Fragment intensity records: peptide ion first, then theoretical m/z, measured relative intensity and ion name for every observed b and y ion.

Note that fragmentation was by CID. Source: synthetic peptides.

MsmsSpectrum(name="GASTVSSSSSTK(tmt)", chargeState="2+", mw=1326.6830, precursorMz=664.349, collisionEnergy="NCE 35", peaks={216.0979: (10, "b3"), 317.1456: (70, "b4"), 376.2757: (200, "y1"), 413.2294: (40, "y6++"), 416.2140: (120, "b5"), 456.7454: (80, "y7++"), 477.3234: (180, "y2"), 503.2460: (40, "b6"), 506.2796: (110, "y8++"), 556.8035: (90, "y9++"), 564.3555: (320, "y3"), 590.2780: (130, "b7"), 600.3195: (130, "y10++"), 651.3875: (370, "y4"), 738.4195: (430, "y5"), 764.3421: (70, "b9"), 825.4515: (450, "y6"), 851.3741: (50, "b10"), 912.4836: (999, "y7"), 952.4218: (60, "b11"), 1011.5519: (260, "y8")})

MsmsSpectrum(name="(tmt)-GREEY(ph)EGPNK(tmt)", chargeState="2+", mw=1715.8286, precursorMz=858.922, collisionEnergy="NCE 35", peaks={287.1917: (40, "b1"), 376.2757: (360, "y1"), 387.2214: (20, "y5++"), 443.2928: (200, "b2"), 490.3187: (60, "y2"), 537.2288: (30, "b6++"), 565.7395: (40, "b7++"), 572.3354: (300, "b3"), 573.2575: (90, "y7++"), 587.3714: (220, "y3"), 614.2659: (110, "b8++"), 637.7788: (20, "y8++"), 644.3929: (999, "y4"), 671.2874: (70, "b9++"), 701.3780: (460, "b4"), 715.8293: (150, "y9++"), 773.4355: (280, "y5"), 944.4077: (130, "b5"), 1016.4651: (330, "y6"), 1073.4502: (669, "b6"), 1130.4717: (160, "b7"), 1145.5077: (40, "y7"), 1227.5244: (30, "b8"), 1274.5503: (20, "y8"), 1341.5674: (140, "b9")})

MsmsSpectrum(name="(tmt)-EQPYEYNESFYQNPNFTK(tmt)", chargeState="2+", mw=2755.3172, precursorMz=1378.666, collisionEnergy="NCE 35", peaks={477.3234: (140, "y2"), 487.2714: (240, "b2"), 584.3242: (40, "b3"), 624.3918: (130, "y3"), 738.4348: (60, "y4"), 747.3875: (130, "b4"), 835.4875: (999, "y5"), 859.4228: (20, "y12++"), 876.4301: (390, "b5"), 949.5305: (440, "y6"), 1039.4934: (210, "b6"), 1077.5890: (180, "y7"), 1135.5338: (30, "y16++"), 1153.5364: (210, "b7"), 1240.6523: (340, "y8"), 1282.5789: (370, "b8"), 1387.7208: (80, "y9"), 1474.7528: (320, "y10"), 1516.6793: (190, "b10"), 1603.7954: (120, "y11"), 1679.7427: (220, "b11"), 1717.8383: (180, "y12"), 1807.8013: (320, "b12"), 1880.9016: (190, "y13"), 1921.8442: (480, "b13")})

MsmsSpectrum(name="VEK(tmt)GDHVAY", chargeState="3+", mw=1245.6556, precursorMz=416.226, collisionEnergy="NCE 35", peaks={182.0812: (230, "y1"), 229.1183: (240, "b2"), 253.1183: (60, "y2"), 293.6917: (230, "b3++"), 352.1867: (10, "y3"), 379.7159: (10, "b5++"), 448.2454: (100, "b6++"), 489.2456: (10, "y4"), 497.7796: (170, "b7++"), 509.7796: (999, "y7++"), 533.2982: (879, "b8++"), 574.3009: (170, "y8++"), 604.2725: (10, "y5"), 661.2940: (100, "y6")})

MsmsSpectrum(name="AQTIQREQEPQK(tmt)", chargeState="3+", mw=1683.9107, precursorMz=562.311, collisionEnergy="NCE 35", peaks={200.1030: (70, "b2"), 252.6708: (20, "y2++"), 301.1506: (849, "b3"), 365.7185: (30, "y4++"), 376.2757: (210, "y1"), 414.2347: (60, "b4"), 429.7478: (50, "y5++"), 478.2514: (90, "b8++"), 494.2691: (40, "y6++"), 504.3343: (130, "y2"), 542.2933: (180, "b5"), 542.7727: (609, "b9++"), 572.3196: (180, "y7++"), 591.2991: (40, "b10++"), 601.3871: (599, "y3"), 636.3489: (430, "y8++"), 655.3284: (50, "b11++"), 692.8909: (390, "y9++"), 698.3944: (30, "b6"), 730.4297: (80, "y4"), 743.4148: (999, "y10++"), 827.4370: (40, "b7"), 858.4882: (10, "y5"), 955.4955: (60, "b8"), 1084.5382: (210, "b9")})

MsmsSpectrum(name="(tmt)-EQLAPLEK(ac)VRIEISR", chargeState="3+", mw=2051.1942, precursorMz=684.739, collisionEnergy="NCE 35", peaks={262.1510: (20, "y2"), 359.2128: (130, "b1"), 375.2350: (160, "y3"), 387.2350: (10, "y6++"), 436.7693: (40, "y7++"), 487.2714: (240, "b2"), 504.2776: (80, "y4"), 521.8220: (400, "y8++"), 586.3433: (90, "y9++"), 590.8424: (50, "b8++"), 600.3555: (320, "b3"), 617.3617: (170, "y5"), 640.3766: (50, "b9++"), 642.8853: (180, "y10++"), 671.3926: (689, "b4"), 691.4117: (70, "y11++"), 718.4271: (220, "b10++"), 726.9303: (240, "y12++"), 768.4453: (40, "b5"), 773.4628: (10, "y6"), 774.9692: (120, "b11++"), 783.4723: (260, "y13++"), 839.4905: (999, "b12++"), 847.5016: (390, "y14++"), 872.5312: (20, "y7"), 881.5294: (110, "b6"), 896.0325: (230, "b13++"), 939.5485: (470, "b14++"), 1010.5720: (150, "b7"), 1042.6367: (20, "y8"), 1180.6775: (30, "b8"), 1279.7460: (20, "b9")})

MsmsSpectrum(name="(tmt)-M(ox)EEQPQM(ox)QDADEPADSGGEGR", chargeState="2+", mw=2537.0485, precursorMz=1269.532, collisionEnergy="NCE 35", peaks={475.2259: (40, "y5"), 506.2482: (40, "b2"), 545.2258: (10, "y11++"), 562.2579: (919, "y6"), 635.2908: (90, "b3"), 677.2849: (70, "y7"), 748.3220: (20, "y8"), 763.3494: (220, "b4"), 845.3748: (569, "y9"), 974.4174: (999, "y10"), 988.4607: (50, "b6"), 1089.4443: (70, "y11"), 1135.4961: (40, "b7"), 1160.4814: (749, "y12"), 1275.5084: (10, "y13"), 1378.5817: (360, "b9"), 1403.5670: (60, "y14"), 1449.6188: (40, "b10"), 1550.6023: (40, "y15"), 1564.6456: (579, "b11"), 1693.6882: (240, "b12"), 1775.7137: (210, "y17"), 1790.7411: (10, "b13"), 1861.7782: (10, "b14"), 1903.7722: (30, "y18"), 1976.8051: (300, "b15")})

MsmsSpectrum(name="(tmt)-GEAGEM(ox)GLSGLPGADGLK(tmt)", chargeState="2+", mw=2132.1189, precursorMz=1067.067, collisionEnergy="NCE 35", peaks={376.2757: (129, "y1"), 416.2343: (64, "b2"), 487.2714: (32, "b3"), 544.2928: (32, "b4"), 546.3813: (806, "y3"), 661.4082: (64, "y4"), 673.3354: (193, "b5"), 732.4453: (32, "y5"), 789.4668: (32, "y6"), 820.3708: (32, "b6"), 886.5195: (999, "y7"), 990.4764: (97, "b8"), 999.6036: (64, "y8"), 1077.5084: (64, "b9"), 1134.5299: (97, "b10"), 1143.6571: (193, "y10"), 1247.6139: (483, "b11"), 1313.7626: (97, "y12"), 1460.7980: (32, "y13"), 1587.7522: (322, "b15"), 1757.8578: (32, "b17")})

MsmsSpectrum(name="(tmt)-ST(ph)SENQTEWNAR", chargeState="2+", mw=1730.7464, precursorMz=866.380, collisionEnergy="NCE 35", peaks={246.1561: (30, "y2"), 317.2022: (40, "b1"), 360.1990: (40, "y3"), 498.2162: (220, "b2"), 546.2783: (230, "y4"), 585.2483: (30, "b3"), 617.7760: (80, "y10++"), 675.3209: (80, "y5"), 714.2909: (80, "b4"), 776.3686: (230, "y6"), 828.3338: (170, "b5"), 904.4272: (90, "y7"), 956.3924: (60, "b6"), 1018.4701: (210, "y8"), 1057.4401: (10, "b7"), 1147.5127: (70, "y9"), 1186.4827: (130, "b8"), 1234.5447: (999, "y10"), 1372.5620: (60, "b9"), 1486.6049: (20, "b10"), 1557.6420: (30, "b11")})